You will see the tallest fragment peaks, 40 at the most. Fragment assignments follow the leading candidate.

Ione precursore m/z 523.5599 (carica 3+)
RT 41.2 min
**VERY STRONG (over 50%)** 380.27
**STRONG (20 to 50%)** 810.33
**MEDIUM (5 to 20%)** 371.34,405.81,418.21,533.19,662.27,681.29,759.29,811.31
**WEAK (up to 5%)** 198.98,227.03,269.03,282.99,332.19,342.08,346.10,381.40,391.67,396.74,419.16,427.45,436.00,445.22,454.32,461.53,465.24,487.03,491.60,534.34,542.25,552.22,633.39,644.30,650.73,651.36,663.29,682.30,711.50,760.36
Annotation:
b2: 269.03
y6-H2O^2: 371.34
y6^2: 380.27
b7-H2O^2: 396.74
b7^2: 405.81
y3: 418.21
y3 M+1: 419.16
b8^2: 454.32
b4: 465.24
y4: 533.19
y4 M+1: 534.34
b5: 552.22
y5: 662.27
b6: 681.29
b6 M+1: 682.30
y6: 759.29
y6 M+1: 760.36
b7: 810.33
b7 M+1: 811.31
Suggested sequence: MHPVSEEPEDNRE
Conf.: 99%
Modifications: none | Chemical formula: C63H97N19O26S | Calculated monoisotopic mass: 1567.6573 Da | Precursor error: +0.4 ppm | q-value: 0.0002 | Organism: Schizosaccharomyces pombe | Stretches of unproven order: M1-H2, P3-V4, N11-E13

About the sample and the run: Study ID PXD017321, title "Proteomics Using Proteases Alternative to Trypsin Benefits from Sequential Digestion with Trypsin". The biological material was derived from Schizosaccharomyces pombe OY26. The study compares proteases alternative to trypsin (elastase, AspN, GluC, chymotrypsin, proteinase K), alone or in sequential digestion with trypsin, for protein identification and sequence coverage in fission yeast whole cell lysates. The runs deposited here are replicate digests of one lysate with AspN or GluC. Conditions of this sample: strain: oy26; material: whole cell lysate; extract: in-gel digest with GluC. Digestion enzyme: Glu-C. Acquisition details: instrument LTQ Orbitrap Elite, fragmentation CID. Low-resolution MS/MS; allow 0.5 m/z on fragment masses.